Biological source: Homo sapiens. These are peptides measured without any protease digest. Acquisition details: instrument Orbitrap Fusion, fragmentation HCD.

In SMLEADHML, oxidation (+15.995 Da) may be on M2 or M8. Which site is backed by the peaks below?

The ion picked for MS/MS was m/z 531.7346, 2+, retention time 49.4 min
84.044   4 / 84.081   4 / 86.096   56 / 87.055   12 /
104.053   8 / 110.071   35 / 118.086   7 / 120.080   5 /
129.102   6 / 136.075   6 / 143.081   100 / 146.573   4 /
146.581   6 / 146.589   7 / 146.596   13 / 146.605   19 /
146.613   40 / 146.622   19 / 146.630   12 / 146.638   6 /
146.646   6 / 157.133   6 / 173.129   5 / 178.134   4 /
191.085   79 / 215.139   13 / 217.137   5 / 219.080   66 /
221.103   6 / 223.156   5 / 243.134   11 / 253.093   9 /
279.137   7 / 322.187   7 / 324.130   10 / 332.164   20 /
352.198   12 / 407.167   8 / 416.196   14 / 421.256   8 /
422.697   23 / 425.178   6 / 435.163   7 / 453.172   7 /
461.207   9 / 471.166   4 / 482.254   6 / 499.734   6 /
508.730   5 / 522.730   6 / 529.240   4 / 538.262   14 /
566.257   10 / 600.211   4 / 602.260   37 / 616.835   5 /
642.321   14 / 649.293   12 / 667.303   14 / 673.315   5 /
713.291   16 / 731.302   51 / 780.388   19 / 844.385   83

Modification at M8 explains b2 at 219.080, y6 at 731.302 and y7 at 844.385; modification at M2 does not. The answer is M8, corresponding to SMLEADHM[Oxidation]L.

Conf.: 0.99
Matched peaks:
imm E-H2O	84.044
imm L/I	86.096
imm M	104.053
imm H	110.071
a2	191.085
y2-CH4SO	215.139
b2	219.080
int. LE	243.134
int. DH	253.093
y2	279.137
int. ADH	324.130
b3	332.164
y3-CH4SO	352.198
y3	416.196
y7++	422.697
int. EADH	453.172
b4	461.207
int. ADHM[Oxidation]	471.166
p-CH4SO++	499.734
p-H2O++	522.730
y5-CH4SO	538.262
y5	602.260
y6-CH4SO	667.303
y6-H2O	713.291
y6	731.302
y7-CH4SO	780.388
y7	844.385